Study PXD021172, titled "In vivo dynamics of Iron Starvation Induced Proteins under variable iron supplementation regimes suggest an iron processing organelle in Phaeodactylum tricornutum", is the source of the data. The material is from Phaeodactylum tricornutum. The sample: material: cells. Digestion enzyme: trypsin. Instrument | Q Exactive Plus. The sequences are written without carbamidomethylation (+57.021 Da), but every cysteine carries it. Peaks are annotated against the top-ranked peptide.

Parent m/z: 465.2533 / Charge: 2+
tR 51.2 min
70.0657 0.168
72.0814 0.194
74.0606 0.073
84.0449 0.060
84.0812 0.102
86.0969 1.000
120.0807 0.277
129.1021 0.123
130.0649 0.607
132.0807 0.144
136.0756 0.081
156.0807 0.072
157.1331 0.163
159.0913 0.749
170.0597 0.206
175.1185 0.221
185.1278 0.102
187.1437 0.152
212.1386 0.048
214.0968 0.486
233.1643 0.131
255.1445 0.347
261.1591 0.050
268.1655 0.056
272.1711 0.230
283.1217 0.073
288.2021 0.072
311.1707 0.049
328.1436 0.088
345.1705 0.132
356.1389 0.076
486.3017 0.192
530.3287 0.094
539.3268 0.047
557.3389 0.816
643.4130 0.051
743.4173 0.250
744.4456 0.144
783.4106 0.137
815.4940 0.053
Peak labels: P immonium 70.0657, T immonium 74.0606, L/I immonium 86.0969, W immonium 159.0913, y1+ 175.1185, y2-NH3+ 255.1445, y2+ 272.1711, a2+ 345.1705, y4+ 486.3017, y5-H2O+ 539.3268, y5+ 557.3389, y6+ 743.4173
Peptide matches:
1. WWATLPR: secure
Modifications: none
Elemental formula: C46H64N12O9
Monoisotopic mass: 928.4919 Da
Share of listed intensity explained: 52%
Cleavages seen: 5 of 6
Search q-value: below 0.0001
Species: Phaeodactylum tricornutum
Neutral mass: 928.492 Da